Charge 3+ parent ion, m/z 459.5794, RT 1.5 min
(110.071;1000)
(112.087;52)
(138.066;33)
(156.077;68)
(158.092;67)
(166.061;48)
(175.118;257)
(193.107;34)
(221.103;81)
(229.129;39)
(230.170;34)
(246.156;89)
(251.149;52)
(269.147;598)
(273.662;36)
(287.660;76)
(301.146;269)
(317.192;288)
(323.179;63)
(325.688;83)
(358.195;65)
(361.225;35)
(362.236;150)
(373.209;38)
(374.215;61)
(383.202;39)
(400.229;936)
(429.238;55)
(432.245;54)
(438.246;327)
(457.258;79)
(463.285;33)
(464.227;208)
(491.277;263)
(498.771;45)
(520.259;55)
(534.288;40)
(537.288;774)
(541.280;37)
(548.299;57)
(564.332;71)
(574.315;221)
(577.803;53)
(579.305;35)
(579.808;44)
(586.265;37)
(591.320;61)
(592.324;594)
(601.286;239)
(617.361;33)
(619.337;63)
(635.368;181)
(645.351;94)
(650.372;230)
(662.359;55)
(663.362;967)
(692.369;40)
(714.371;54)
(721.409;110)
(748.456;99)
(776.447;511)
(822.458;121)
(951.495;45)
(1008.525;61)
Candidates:
  [TMTpro]-GETALHM[Oxidation]AAR: 99%
Mods: a TMTpro tag on the N-terminus and oxidation on M7
Error: -2.8 ppm
Intensity explained: 85%
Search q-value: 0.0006
Precursor neutral mass: 1375.716 Da
What each peak is: 110.07 [imm(H)] | 663.36 [b4] | 400.23 [y4-CH4SO] | 537.29 [y5-CH4SO] | 269.15 [y5-CH4SO^2+] | 592.32 [b3] | 776.45 [b5] | 438.25 [prec-CH4SO^3+] | 317.19 [y3] | 301.15 [y5^2+] | 491.28 [b2] | 175.12 [y1] | 601.29 [y5] | 650.37 [y6-CH4SO] | 574.32 [b3-H2O] | 464.23 [y4] | 635.37 [a4] | 362.24 [b1] | 822.46 [y8-CH4SO] | 721.41 [y7-CH4SO] | 748.46 [a5] | 645.35 [b4-H2O] | 246.16 [y2] | 457.26 [b6^2+] | 564.33 [a3] | 158.09 [y1-NH3] | 714.37 [y6] | 251.15 [LH internal] | 112.09 [imm(R-NH3)] | 951.50 [y9-CH4SO] | 229.13 [y2-NH3] | 463.29 [a2]

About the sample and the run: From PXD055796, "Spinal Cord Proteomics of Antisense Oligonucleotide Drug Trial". Source organism: Homo sapiens. Sample details: run type: fraction series; material: spinal cord tissue; extract: high-pH reversed-phase peptide fraction; fraction: 55. enzyme=trypsin. Peptides were fragmented with HCD and the spectra were recorded on Orbitrap Astral.